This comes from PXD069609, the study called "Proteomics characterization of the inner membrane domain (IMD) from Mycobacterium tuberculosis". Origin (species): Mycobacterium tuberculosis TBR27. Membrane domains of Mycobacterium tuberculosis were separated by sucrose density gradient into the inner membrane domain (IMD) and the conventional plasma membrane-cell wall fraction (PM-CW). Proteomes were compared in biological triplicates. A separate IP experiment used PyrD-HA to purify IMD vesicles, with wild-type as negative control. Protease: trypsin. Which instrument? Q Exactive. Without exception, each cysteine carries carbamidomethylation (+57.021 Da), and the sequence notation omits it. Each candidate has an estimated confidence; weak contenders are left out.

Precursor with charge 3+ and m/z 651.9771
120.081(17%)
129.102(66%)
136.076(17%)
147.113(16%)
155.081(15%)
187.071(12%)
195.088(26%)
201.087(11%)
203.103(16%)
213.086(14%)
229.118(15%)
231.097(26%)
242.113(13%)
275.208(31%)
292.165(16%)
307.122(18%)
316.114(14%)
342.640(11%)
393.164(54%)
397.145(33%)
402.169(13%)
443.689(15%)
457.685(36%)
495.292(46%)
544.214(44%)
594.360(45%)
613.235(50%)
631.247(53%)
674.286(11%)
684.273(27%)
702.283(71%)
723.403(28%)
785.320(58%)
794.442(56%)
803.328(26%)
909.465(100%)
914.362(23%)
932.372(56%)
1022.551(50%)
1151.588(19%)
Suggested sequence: HGSDFSATELDAEVGYKK (0.99)
Molecular formula: C85H128N22O31; Mass error: -1.1 ppm; Explained intensity: 97%; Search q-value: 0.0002; Measured neutral mass: 1952.909 Da; Order not shown by the fragments: H1-G2, S3-D4, G15-Y16
Peak assignments: imm. F (120.081), y1-H2O (129.102), imm. Y (136.076), y1 (147.113), internal DA (187.071), b2 (195.088), internal AE (201.087), internal TE-CO (203.103), internal TE-H2O (213.086), internal LD (229.118), internal TE (231.097), y2 (275.208), internal YK (292.165), b6-H2O(2+) (307.122), internal DAE (316.114), b7-H2O(2+) (342.640), b8-H2O(2+) (393.164), b4 (397.145), b8(2+) (402.169), b9-H2O(2+) (457.685), y4 (495.292), b5 (544.214), y5 (594.360), b6-H2O (613.235), b6 (631.247), a7 (674.286), b7-H2O (684.273), b7 (702.283), y6 (723.403), b8-H2O (785.320), y7 (794.442), b8 (803.328), y8 (909.465), b9-H2O (914.362), b9 (932.372), y9 (1022.551), y10 (1151.588)